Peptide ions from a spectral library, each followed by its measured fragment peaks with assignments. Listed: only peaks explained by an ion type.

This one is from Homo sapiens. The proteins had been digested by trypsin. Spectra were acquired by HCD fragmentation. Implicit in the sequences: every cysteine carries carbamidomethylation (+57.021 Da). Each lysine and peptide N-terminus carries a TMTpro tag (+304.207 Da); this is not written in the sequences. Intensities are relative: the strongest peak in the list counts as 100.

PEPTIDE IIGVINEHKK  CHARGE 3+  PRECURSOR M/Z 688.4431
110.071	100 = immonium H
305.215	63 = whole tag
357.176	44 = internal-INE
390.305	33 = a1+
418.300	82 = b1+
442.318	10 = y2++
451.320	81 = y1+
456.246	9 = internal-VINE
510.845	13 = y3++
531.384	20 = b2+
588.409	18 = b3+
766.976	9 = y8++
800.562	11 = b5+
823.515	16 = y9++
883.625	16 = y2+
914.607	10 = b6+
1043.639	14 = b7+
1263.772	12 = y5+
1376.840	11 = y6+
Confidence in the match: 99%

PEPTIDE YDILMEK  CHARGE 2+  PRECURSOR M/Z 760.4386
136.075	6 = immonium Y
201.123	3 = internal-DI-CO
229.118	2 = internal-DI
305.215	32 = whole tag
342.201	3 = internal-DIL
440.282	13 = a1+
451.320	69 = y1+
468.278	22 = b1+
562.351	5 = y2-H2O+
565.293	3 = b2-H2O+
580.362	30 = y2+
583.304	100 = b2+
668.395	14 = a3+
696.388	58 = b3+
711.402	43 = y3+
809.472	64 = b4+
824.487	27 = y4+
912.517	2 = a5+
937.568	16 = y5+
940.510	20 = b5+
1052.600	14 = y6+
1069.553	20 = b6+
Confidence in the match: 99%

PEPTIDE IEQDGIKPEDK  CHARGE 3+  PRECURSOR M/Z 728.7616
305.216	78 = whole tag
390.306	27 = a1+
418.299	45 = b1+
451.321	72 = y1+
547.343	19 = b2+
566.350	7 = y2+
603.416	14 = internal-GIK
612.875	10 = y5++
675.404	14 = b3+
696.919	17 = b7++
697.423	20 = b7++ 13C
697.927	26 = y7++
698.433	28 = y7++ 13C
755.446	5 = y8++
790.426	51 = b4+
792.442	100 = y4+
847.450	16 = b5+
932.535	15 = a6+
960.536	23 = b6+
Confidence in the match: 99%

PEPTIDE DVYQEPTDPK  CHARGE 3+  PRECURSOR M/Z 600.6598
136.076	52 = immonium Y
171.113	14 = internal-PT-CO
181.097	6 = internal-PT-H2O
199.071	2 = internal-TD-H2O
199.108	6 = internal-PT
213.087	3 = internal-DP
217.082	3 = internal-TD
230.113	2 = internal-QE-CO
240.098	2 = internal-QE-H2O
258.108	4 = internal-QE
274.691	14 = y2++
292.128	7 = internal-YQ
296.124	13 = internal-PTD-H2O
305.215	23 = whole tag
314.134	15 = internal-PTD
392.251	3 = a1+
420.242	35 = b1+
451.321	36 = y1+
491.316	5 = a2+
519.310	50 = b2+
548.373	100 = y2+
654.378	7 = a3+
663.400	8 = y3+
682.373	30 = b3+
764.451	6 = y4+
782.436	3 = a4+
810.429	18 = b4+
861.500	6 = y5+
911.481	4 = a5+
939.471	11 = b5+
Confidence in the match: 99%

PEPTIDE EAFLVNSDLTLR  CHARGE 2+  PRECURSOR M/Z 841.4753
112.087	4 = immonium R-NH3
120.080	5 = immonium F
158.092	6 = y1-NH3+
175.118	53 = y1+
271.176	9 = y2-NH3+
288.203	7 = y2+
305.215	15 = whole tag
317.108	5 = internal-NSD
332.197	4 = internal-AFL
372.223	6 = y3-NH3+
389.250	7 = y3+
406.263	8 = a1+
434.257	38 = b1+
477.300	5 = a2+
484.322	4 = y4-H2O+
485.306	3 = y4-NH3+
502.333	100 = y4+
505.294	21 = b2+
600.334	4 = y5-NH3+
617.367	6 = y5+
624.368	7 = a3+
652.362	38 = b3+
704.388	8 = y6+
737.450	5 = a4+
765.446	49 = b4+
801.405	7 = y7-NH3+
818.433	12 = y7+
832.469	5 = p-H2O++
832.966	7 = p-NH3++
864.514	28 = b5+
917.501	17 = y8+
978.555	8 = b6+
1030.584	16 = y9+
1177.652	17 = y10+
1180.615	22 = b8+
1248.690	40 = y11+
1293.703	4 = b9+
1377.733	8 = b10-NH3+
Confidence in the match: 99%

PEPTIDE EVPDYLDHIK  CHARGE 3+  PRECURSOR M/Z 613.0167
110.071	100 = immonium H
136.076	47 = immonium Y
213.087	10 = internal-PD
223.155	13 = internal-HI-CO
225.098	9 = internal-DH-CO
251.150	6 = internal-HI
253.093	14 = internal-DH
305.215	7 = whole tag
351.236	15 = y3++
366.177	6 = internal-LDH
376.150	7 = internal-PDY
392.180	1 = internal-DYL
399.743	1 = y4-H2O++
406.262	3 = a1+
408.749	4 = y4++
434.258	38 = b1+
451.321	79 = y1+
465.290	2 = y5++
489.234	2 = internal-PDYL
505.332	9 = a2+
529.239	3 = internal-YLDH
533.326	58 = b2+
546.821	4 = y6++
564.404	50 = y2+
604.261	8 = internal-PDYLD
637.323	7 = b8++
652.862	8 = y8++
701.463	18 = y3+
702.395	1 = y9++
702.895	2 = y9++ 13C
741.318	7 = internal-PDYLDH
745.405	69 = b4+
798.480	2 = y4-H2O+
816.489	13 = y4+
880.473	6 = a5+
908.468	21 = b5+
929.575	4 = y5+
993.560	2 = a6+
1021.554	7 = b6+
1092.645	2 = y6+
1136.578	33 = b7+
1273.636	2 = b8+
1304.718	8 = y8+
Confidence in the match: 99%